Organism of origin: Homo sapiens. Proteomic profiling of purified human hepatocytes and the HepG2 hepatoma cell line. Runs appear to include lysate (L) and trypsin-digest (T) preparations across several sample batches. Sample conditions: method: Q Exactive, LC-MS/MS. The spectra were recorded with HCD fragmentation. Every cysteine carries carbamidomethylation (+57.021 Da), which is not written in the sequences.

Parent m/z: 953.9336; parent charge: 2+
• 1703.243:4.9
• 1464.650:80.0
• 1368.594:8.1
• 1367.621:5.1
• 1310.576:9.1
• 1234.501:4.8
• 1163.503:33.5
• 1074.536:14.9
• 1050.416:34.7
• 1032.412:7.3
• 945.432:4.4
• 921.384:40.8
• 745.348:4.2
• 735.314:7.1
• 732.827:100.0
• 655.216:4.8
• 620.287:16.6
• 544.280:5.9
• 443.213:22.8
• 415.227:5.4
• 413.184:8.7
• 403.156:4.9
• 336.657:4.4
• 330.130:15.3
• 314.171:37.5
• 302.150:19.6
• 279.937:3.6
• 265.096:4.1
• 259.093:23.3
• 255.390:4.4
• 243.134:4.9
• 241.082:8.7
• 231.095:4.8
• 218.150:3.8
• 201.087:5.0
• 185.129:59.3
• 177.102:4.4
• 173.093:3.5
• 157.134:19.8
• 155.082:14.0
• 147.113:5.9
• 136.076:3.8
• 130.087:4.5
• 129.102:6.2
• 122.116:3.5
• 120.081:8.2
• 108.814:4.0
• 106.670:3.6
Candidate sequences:
1. LAEEPGFLEGEDGEDTAK (0.99)
PTMs: none
Theoretical neutral mass: 1905.8480 Da
Error: +2.4 ppm
Explained intensity: 85%
Protein match: WD repeat-containing protein 46 (WDR46, O15213)
Residues: 153-170
Marked peaks: 147.11 [y1], 218.15 [y2], 620.29 [y6], 735.31 [y7], 921.38 [y9], 1050.42 [y10], 1163.50 [y11], 1310.58 [y12], 1464.65 [y14], 732.83 [y14^2+], 185.13 [b2], 314.17 [b3], 443.21 [b4], 129.10 [y1-18], 130.09 [y1-17], 1032.41 [y10-18], 157.13 [a2], 155.08 [internal-PG], 173.09 [internal-TA], 201.09 [internal-AE], 231.10 [internal-EE-28], 241.08 [internal-EE-18], 243.13 [internal-LE], 259.09 [internal-EE], 302.15 [internal-PGF], 330.13 [internal-AEE], 544.28 [internal-PGFLE], 120.08 [Imm-F]